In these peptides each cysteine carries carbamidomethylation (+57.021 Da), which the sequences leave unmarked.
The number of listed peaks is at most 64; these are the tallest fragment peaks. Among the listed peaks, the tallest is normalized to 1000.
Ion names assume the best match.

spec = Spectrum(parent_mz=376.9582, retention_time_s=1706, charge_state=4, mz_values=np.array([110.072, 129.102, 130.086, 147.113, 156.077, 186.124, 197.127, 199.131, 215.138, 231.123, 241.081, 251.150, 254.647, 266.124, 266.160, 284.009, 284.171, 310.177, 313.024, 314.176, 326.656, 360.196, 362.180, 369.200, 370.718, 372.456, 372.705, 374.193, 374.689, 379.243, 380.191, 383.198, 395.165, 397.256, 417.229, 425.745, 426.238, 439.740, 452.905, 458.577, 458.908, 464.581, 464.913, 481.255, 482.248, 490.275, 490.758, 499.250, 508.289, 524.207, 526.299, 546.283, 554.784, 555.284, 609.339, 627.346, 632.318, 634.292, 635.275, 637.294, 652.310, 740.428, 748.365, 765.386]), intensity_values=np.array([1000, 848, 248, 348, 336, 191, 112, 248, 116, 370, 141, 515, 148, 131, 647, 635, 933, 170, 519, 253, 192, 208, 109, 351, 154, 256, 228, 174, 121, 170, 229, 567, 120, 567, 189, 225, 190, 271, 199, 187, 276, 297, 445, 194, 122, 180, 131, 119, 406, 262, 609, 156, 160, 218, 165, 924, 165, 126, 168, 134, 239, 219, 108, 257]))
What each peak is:
m/z 147.113: y1
m/z 284.171: y2
m/z 397.256: y3
m/z 199.131: y3++
m/z 526.299: y4
m/z 627.346: y5
m/z 314.176: y5++
m/z 740.428: y6
m/z 370.718: y6++
m/z 632.318: y10++
m/z 464.581: y11+++
m/z 379.243: b3
m/z 765.386: b6
m/z 383.198: b6++
m/z 439.740: b7++
m/z 554.784: b9++
m/z 129.102: y1-H2O
m/z 130.086: y1-NH3
m/z 266.160: y2-H2O
m/z 508.289: y4-H2O
m/z 254.647: y4-H2O++
m/z 609.339: y5-H2O
m/z 426.238: y7-H2O++
m/z 490.758: y8-H2O++
m/z 490.275: b4-NH3
m/z 748.365: b6-NH3
m/z 374.193: b6-H2O++
m/z 481.255: b8-H2O++
m/z 372.456: parent-H2O++++
m/z 372.705: parent-NH3++++
m/z 197.127: internal LT-H2O
m/z 215.138: internal LT
m/z 251.150: internal LH
m/z 266.124: internal HQ
m/z 362.180: internal ELH-H2O
m/z 380.191: internal ELH
m/z 395.165: internal HQE
m/z 524.207: internal HQEE
m/z 110.072: Imm-H
m/z 464.913: y11+++ iso1
m/z 555.284: b9++ iso1
Candidates, best first:
  IKHQEELTELHK | almost certain
Chemical formula: C66H109N19O21 | Backbone bonds with an ion: 9 of 11 | From protein: Autophagy-related protein 16-1 (ATG16L1, Q676U5) | Residues: 90-101 | Protein's organism: Homo sapiens | Precursor neutral mass: 1503.804 Da | Residues the ladder does not order: Q4-E6

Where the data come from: The material is from Homo sapiens. Enzyme used for proteolysis: trypsin. Precursor fragmentation: HCD.